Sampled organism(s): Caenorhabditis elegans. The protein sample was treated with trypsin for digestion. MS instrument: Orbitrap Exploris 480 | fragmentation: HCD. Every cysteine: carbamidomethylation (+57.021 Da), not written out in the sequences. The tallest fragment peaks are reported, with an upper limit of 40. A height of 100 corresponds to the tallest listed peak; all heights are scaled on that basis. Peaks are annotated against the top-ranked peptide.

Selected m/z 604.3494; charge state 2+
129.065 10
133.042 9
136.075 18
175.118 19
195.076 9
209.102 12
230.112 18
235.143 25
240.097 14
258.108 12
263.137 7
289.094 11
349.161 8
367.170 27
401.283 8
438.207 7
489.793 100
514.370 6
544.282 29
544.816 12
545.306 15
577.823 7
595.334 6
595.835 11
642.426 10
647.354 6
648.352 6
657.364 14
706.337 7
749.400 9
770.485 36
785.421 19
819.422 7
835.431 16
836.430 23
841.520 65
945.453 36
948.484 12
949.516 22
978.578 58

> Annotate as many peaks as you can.
y1 +R (175.118) | y3 +LL (401.283) | y4 +I (514.370) | y5 +Q (642.426) | y6 +Q (770.485) | y7 +A (841.520) | y8 +H (978.578) | y8²⁺ (489.793) | b2 +TQ (230.112) | b3 +H (367.170) | b4 +A (438.207) | y9-NH3²⁺ (545.306) | b3-H2O (349.161) | prec-NH3²⁺ (595.835) | internal-HA (209.102)

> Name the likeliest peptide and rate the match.
TQHAQQILLR (high, 99%)

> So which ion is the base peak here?
m/z 489.793 is due to y8²⁺, that is, the last 8 residues (HAQQILLR), charge 2+.

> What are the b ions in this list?
b2, b3 and b4.